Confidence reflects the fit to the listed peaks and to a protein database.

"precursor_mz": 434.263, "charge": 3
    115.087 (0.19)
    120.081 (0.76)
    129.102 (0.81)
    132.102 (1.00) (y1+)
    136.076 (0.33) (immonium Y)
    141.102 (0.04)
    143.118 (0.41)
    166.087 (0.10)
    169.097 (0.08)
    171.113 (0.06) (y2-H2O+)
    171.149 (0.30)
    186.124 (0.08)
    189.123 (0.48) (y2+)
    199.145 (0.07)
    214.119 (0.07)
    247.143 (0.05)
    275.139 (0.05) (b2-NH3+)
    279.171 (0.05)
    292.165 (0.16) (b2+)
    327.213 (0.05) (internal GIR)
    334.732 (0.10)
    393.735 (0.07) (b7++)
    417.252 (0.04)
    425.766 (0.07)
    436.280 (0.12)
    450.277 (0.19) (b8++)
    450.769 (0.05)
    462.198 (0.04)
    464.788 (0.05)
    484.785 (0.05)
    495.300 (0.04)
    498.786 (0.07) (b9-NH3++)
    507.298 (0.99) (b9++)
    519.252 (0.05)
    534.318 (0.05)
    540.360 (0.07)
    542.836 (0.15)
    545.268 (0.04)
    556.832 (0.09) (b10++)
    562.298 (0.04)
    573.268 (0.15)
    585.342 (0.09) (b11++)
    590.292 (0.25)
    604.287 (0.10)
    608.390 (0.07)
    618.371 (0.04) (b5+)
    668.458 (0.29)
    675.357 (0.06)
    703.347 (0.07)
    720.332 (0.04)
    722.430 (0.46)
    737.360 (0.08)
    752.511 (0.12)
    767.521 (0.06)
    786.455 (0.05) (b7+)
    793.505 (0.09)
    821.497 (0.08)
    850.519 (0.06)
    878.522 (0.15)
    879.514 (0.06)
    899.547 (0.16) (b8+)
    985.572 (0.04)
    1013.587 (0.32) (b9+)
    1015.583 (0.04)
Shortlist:
- YKGIRPAINVGL [very high, 99%]
Calculated mass: 1299.7663 Da | Measured neutral mass: 1299.767 Da | Order taken from the database: Y1-K2, G3-R5, P6-A7

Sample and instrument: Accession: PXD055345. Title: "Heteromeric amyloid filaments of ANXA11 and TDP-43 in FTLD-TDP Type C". This one is from Homo sapiens. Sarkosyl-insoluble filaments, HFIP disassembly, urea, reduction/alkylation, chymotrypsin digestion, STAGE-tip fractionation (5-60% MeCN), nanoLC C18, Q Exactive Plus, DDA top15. Sample details: material: prefrontal cortex, sarkosyl-insoluble filament extract; clinical group: FTLD-TDP type C; extract: sarkosyl-insoluble, chymotrypsin digest; fraction: 3. The digest was prepared with chymotrypsin. Instrument used: Q Exactive Plus. Fragmentation used: HCD.